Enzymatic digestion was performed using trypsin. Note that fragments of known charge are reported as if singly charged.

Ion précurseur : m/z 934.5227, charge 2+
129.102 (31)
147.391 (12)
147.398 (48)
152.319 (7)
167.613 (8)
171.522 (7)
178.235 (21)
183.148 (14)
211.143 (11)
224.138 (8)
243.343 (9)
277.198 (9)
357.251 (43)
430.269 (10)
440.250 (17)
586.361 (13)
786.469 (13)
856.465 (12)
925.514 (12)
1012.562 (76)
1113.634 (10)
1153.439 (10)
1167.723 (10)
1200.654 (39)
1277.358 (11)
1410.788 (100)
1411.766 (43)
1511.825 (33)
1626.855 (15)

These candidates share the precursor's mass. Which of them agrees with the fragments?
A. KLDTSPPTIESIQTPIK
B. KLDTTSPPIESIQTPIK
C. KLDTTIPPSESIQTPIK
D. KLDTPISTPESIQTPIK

Candidate D.

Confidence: near certain, 99%
Identified fragments: y3 = 357.251, y5 = 586.361, y7 = 786.469, y9 = 1012.562, y10 = 1113.634, y11 = 1200.654, y13 = 1410.788, y15 = 1626.855, b8 = 856.465, b14 = 1511.825, y1-H2O = 129.102, b4-H2O = 440.250, parent-H2O^2+ = 925.514, internal PI-CO = 183.148, internal PI = 211.143